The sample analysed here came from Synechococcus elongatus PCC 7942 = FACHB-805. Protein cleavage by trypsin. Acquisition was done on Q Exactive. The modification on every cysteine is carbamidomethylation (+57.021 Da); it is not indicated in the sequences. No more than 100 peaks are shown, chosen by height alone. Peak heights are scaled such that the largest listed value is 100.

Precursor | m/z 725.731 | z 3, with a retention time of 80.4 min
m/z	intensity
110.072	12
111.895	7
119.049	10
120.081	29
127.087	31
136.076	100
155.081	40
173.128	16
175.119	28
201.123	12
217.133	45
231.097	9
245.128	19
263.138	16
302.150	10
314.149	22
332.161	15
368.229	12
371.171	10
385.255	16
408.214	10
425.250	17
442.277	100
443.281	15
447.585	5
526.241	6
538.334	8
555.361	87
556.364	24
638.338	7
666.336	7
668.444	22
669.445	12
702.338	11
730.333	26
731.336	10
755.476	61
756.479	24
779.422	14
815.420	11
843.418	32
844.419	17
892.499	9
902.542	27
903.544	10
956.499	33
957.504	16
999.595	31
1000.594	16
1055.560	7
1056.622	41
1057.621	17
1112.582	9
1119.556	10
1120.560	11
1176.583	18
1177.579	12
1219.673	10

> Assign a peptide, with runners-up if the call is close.
IGM(ox)AHGFLLYGPFSILGPLR 0.98

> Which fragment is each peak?
mz,ion
110.072,H immonium
120.081,F immonium
127.087,internal GP-CO
136.076,Y immonium
155.081,internal GP
173.128,internal SI-CO
175.119,y(1)
201.123,internal SI
217.133,internal PF-CO
245.128,internal PF
302.150,internal GPF
314.149,internal PFS-H2O
332.161,internal PFS
368.229,y(3)-NH3
371.171,b(4)-H2O
385.255,y(3)
425.250,y(4)-NH3
442.277,y(4)
443.281,y(4) 13C
526.241,b(5)
538.334,y(5)-NH3
555.361,y(5)
556.364,y(5) 13C
666.336,b(7)-CH4SO
668.444,y(6)
669.445,y(6) 13C
702.338,a(7)
730.333,b(7)
731.336,b(7) 13C
755.476,y(7)
756.479,y(7) 13C
779.422,b(8)-CH4SO
815.420,a(8)
843.418,b(8)
844.419,b(8) 13C
892.499,b(9)-CH4SO
902.542,y(8)
903.544,y(8) 13C
956.499,b(9)
957.504,b(9) 13C
999.595,y(9)
1000.594,y(9) 13C
1055.560,b(10)-CH4SO
1056.622,y(10)
1057.621,y(10) 13C
1112.582,b(11)-CH4SO
1119.556,b(10)
1120.560,b(10) 13C
1176.583,b(11)
1177.579,b(11) 13C
1219.673,y(11)